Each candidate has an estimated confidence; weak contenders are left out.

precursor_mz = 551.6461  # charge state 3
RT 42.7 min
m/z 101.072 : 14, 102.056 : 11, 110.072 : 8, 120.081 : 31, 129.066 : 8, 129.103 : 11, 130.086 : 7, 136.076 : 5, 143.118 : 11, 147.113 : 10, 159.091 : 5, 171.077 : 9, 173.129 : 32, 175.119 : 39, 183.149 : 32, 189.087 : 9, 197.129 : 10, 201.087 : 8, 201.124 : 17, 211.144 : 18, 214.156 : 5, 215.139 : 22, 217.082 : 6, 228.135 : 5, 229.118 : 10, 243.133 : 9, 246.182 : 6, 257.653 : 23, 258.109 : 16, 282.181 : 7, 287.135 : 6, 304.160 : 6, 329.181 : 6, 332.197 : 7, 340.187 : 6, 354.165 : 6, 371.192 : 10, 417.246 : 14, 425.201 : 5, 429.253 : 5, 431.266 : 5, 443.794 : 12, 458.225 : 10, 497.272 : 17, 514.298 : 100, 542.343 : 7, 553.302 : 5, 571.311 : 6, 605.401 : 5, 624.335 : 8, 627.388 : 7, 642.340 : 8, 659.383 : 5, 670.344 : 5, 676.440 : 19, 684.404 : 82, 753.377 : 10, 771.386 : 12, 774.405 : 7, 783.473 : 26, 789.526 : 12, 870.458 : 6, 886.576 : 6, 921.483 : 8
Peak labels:
* 101.072 = Q immonium
* 102.056 = E immonium
* 173.129 = a2
* 175.119 = y1
* 183.149 = int. IP-CO
* 201.087 = int. AE
* 201.124 = b2
* 211.144 = int. IP
* 215.139 = int. EL-CO
* 228.135 = int. VQ
* 229.118 = int. EV
* 243.133 = int. EL
* 257.653 = y4 2+
* 258.109 = int. QE
* 287.135 = y2-NH3
* 304.160 = y2
* 329.181 = b3
* 340.187 = int. PLE
* 371.192 = int. QEL
* 417.246 = y3
* 458.225 = b4
* 497.272 = y4-NH3
* 514.298 = y4
* 553.302 = b5-H2O
* 571.311 = b5
* 624.335 = b6-H2O
* 627.388 = y5
* 642.340 = b6
* 684.404 = y6
* 753.377 = b7-H2O
* 771.386 = b7
* 783.473 = y7
* 870.458 = b8
Likeliest peptide: TVQELAEVVGIPLER
Estimated confidence: confident
Molecular formula: C73H125N19O24; Calculated mass: 1651.9145 Da; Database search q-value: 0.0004

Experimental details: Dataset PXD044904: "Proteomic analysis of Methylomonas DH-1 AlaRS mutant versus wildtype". The sample under study is from Methylomonas sp. Proteolysis was carried out with trypsin. Instrument used: Q Exactive Plus. Fragmentation used: HCD.